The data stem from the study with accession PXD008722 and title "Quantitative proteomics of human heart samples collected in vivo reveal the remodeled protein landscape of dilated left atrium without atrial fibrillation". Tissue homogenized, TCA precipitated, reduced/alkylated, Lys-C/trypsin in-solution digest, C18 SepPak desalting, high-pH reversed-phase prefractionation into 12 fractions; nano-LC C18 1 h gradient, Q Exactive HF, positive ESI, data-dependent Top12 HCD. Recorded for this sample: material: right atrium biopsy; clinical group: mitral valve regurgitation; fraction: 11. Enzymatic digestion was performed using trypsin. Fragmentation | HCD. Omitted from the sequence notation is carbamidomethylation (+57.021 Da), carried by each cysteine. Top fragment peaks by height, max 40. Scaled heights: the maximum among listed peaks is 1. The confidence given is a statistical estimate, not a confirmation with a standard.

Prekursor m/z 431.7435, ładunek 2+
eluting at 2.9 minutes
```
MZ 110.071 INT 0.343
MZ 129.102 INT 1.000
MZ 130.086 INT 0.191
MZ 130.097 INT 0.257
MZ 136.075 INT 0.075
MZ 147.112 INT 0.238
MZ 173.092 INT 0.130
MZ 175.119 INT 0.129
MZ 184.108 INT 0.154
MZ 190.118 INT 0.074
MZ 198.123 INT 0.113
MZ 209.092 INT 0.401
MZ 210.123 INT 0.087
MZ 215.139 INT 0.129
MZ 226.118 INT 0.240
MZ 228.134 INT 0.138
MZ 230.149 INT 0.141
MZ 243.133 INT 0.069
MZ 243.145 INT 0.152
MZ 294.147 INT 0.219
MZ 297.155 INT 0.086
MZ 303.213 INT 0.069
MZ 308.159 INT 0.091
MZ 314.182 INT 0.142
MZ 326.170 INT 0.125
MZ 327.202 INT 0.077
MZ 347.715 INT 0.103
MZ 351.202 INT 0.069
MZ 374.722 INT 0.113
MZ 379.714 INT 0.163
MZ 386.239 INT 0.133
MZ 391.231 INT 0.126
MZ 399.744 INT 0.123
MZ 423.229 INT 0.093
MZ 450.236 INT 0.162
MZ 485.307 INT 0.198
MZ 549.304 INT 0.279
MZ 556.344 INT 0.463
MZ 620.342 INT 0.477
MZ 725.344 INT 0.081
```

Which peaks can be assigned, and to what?
147.11 y1
294.15 y2
450.24 y4
549.30 y5
620.34 y6
374.72 y7++
243.15 b2
314.18 b3
129.10 y1-H2O
130.09 y1-NH3
230.15 y2-CH4SO
386.24 y4-CH4SO
485.31 y5-CH4SO
556.34 y6-CH4SO
226.12 b2-NH3
297.16 b3-NH3
198.12 b4-H2O++
399.74 parent-CH4SO++
423.23 parent-NH3++
228.13 internal-AVG
327.20 internal-AVGV

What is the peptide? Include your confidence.
NKAVGVM[Oxidation]K
Chance of being right: 99%
Could also be: none

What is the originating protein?
Methionine aminopeptidase 1 (METAP1, P53582), residues 312 to 319.

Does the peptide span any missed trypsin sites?
No cut occurred after K2, so the count is 1.

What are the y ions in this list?
y1, y2, y4, y5, y6 and y7.